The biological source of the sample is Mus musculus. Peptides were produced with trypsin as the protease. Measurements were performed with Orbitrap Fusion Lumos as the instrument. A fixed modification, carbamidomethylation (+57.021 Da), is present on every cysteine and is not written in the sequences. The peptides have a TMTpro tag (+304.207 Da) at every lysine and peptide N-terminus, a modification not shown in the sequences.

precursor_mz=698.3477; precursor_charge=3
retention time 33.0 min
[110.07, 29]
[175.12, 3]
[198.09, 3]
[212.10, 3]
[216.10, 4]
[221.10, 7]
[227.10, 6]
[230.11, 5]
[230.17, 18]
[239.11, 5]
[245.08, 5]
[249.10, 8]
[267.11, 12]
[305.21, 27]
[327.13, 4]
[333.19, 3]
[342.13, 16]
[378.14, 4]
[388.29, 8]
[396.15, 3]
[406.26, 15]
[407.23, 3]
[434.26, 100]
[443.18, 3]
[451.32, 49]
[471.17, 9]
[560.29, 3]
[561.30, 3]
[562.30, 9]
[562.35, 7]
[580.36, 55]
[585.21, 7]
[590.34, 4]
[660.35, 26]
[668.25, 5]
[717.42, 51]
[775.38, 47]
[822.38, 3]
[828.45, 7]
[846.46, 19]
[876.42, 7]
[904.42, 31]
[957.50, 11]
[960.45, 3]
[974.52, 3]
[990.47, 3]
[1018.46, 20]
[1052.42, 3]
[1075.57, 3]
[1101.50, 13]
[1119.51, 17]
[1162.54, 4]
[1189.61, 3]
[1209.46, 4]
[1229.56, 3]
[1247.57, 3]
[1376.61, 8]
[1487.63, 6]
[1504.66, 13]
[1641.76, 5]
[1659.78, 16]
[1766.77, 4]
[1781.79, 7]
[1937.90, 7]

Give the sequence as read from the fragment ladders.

The precursor appears at m/z 698.3477 with charge 3+; its neutral mass is 2092.021 Da.

y-ion ladder, read starting at the C-terminus, from H2O plus a proton (19.018):
y1 451.32: +432.30 = K(+304.21)
y2 580.36: +129.04 = E
y3 717.42: +137.06 = H
y4 846.46: +129.04 = E
y5 974.52: +128.06 = Q
y6 1075.57: +101.05 = T
y7 1189.61: +114.04 = N
y ion 1659.78: +470.17 = an unread stretch
Between the last y ion and the whole peptide (MH+): 433.25 = E with the terminal +304.21

For the b series, read from the N-terminus and start from a proton (1.007):
b1 434.26: +433.25 = E with the terminal +304.21
b3 660.35: +226.09 = perhaps E + P (order unknown)
b4 775.38: +115.03 = D
b5 904.42: +129.04 = E
b6 1018.46: +114.04 = N
b7 1119.51: +101.05 = T
b8 1247.57: +128.06 = Q
b9 1376.61: +129.04 = E
Remainder from the last b ion to MH+ minus water: 698.41 = an unread stretch

Reading, N- to C-terminus: E[226.09 Da]DENTQEHEK (unresolved stretches are given as masses).

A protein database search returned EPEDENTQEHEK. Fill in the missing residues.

226.09: PE, 226.095 by calculation
The whole peptide comes to 2092.021 Da, against 2092.021 measured.

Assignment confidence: 99%
Peak identities:
- 110.07: immonium H
- 198.09: int NT-H2O
- 212.10: int TQ-H2O
- 216.10: int NT
- 227.10: int PE
- 230.11: int TQ
- 239.11: int EH-CO
- 245.08: int ED
- 249.10: int EH-H2O
- 267.11: int EH
- 305.21: cleaved tag
- 342.13: int PED
- 378.14: int EHE-H2O
- 396.15: int EHE
- 406.26: a1
- 434.26: b1
- 451.32: y1
- 471.17: int PEDE
- 562.35: y2-H2O
- 580.36: y2
- 585.21: int PEDEN
- 660.35: b3
- 717.42: y3
- 775.38: b4
- 828.45: y4-H2O
- 846.46: y4
- 876.42: a5
- 904.42: b5
- 957.50: y5-NH3
- 974.52: y5
- 990.47: a6
- 1018.46: b6
- 1075.57: y6
- 1101.50: b7-H2O
- 1119.51: b7
- 1189.61: y7
- 1229.56: b8-H2O
- 1247.57: b8
- 1376.61: b9
- 1641.76: y11-H2O
- 1659.78: y11